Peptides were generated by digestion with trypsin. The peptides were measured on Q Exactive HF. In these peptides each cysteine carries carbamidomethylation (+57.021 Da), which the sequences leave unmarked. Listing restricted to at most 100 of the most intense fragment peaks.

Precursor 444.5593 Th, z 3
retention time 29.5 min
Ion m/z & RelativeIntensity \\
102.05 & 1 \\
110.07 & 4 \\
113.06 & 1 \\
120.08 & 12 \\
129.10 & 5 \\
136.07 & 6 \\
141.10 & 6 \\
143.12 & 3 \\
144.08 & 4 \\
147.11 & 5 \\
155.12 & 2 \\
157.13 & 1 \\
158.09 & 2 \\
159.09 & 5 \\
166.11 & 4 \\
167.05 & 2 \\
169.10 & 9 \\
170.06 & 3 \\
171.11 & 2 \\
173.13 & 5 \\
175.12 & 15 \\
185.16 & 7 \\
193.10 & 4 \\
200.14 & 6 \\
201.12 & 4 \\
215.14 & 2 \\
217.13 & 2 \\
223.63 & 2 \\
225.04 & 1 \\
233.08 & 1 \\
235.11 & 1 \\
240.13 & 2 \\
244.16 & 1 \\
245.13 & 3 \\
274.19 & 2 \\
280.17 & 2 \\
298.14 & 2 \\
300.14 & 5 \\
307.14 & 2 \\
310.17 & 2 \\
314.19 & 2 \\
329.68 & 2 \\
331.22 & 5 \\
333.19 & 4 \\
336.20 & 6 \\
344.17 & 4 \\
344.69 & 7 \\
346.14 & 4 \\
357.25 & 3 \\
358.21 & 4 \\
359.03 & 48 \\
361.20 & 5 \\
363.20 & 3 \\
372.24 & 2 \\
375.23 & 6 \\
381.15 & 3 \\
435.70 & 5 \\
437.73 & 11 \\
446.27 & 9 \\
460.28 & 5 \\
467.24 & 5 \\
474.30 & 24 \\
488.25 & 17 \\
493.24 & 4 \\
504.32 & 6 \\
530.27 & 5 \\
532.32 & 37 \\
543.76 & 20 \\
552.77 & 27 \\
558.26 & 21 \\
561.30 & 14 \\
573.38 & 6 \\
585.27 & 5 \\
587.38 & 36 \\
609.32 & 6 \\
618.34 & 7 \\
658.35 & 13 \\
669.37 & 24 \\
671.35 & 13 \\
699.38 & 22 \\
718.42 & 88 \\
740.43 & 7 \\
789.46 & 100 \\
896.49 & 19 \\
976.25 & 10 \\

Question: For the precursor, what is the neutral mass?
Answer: The m/z less the proton mass (1.00728), all multiplied by 3, is 1330.656 Da.

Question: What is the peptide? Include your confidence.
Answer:
- NLETWIEDRR (0.99)

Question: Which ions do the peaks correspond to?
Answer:
* 552.77 = y8^2
* 558.26 = y4-NH3
* 543.76 = y8-H2O^2
* 488.25 = y7^2
* 175.12 = y1
* 671.35 = y5-NH3
* 437.73 = y6^2
* 344.69 = y5^2
* 200.14 = a2
* 609.32 = y9^2
* 159.09 = immonium W
* 331.22 = y2
* 166.11 = y2^2
* 223.63 = y3^2
* 314.19 = y2-NH3
* 158.09 = y1-NH3
* 102.05 = immonium E

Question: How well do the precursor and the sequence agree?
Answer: The calculated m/z comes out at 444.5616, for an error of -5.2 ppm.

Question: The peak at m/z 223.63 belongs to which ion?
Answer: The peak at m/z 223.63 comes from y3^2, that is, the last 3 residues (DRR), charge 2+.

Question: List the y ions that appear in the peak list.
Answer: y1, y2, y3, y5, y6, y7, y8 and y9.

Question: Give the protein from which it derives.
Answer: Uncharacterized protein (PPAR00522_LOCUS17300, A0A7S0YN40, Polytomella parva), residues 187 to 196.